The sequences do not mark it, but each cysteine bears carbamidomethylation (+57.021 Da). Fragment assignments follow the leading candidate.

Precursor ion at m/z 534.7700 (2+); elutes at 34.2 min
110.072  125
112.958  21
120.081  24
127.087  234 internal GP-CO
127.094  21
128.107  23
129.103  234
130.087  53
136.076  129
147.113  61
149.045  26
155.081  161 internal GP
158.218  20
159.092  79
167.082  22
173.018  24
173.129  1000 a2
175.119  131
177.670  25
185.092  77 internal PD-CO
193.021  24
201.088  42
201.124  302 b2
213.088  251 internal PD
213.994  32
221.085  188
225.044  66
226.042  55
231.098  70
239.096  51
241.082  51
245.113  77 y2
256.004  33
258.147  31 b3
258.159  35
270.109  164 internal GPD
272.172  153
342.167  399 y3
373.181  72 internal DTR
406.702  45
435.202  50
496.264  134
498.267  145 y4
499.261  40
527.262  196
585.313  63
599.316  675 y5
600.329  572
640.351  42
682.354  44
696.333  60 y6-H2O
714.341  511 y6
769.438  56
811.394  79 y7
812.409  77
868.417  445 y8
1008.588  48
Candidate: SLGPDTRPPE (prob. 0.99)
PTMs: none
Formula: C45H73N13O17
Theoretical neutral mass: 1067.5247 Da
Mass error: +0.7 ppm
Share of listed intensity explained: 60%
Bonds covered: 7 of 9
Protein: Polypeptide N-acetylgalactosaminyltransferase 6 (GALNT6, Q8NCL4)
Position in protein: 155-164
Observed mass: 1067.525 Da
Order not shown by the fragments: S1-L2, P9-E10

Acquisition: This sample is of Homo sapiens origin. The data were collected using HCD fragmentation.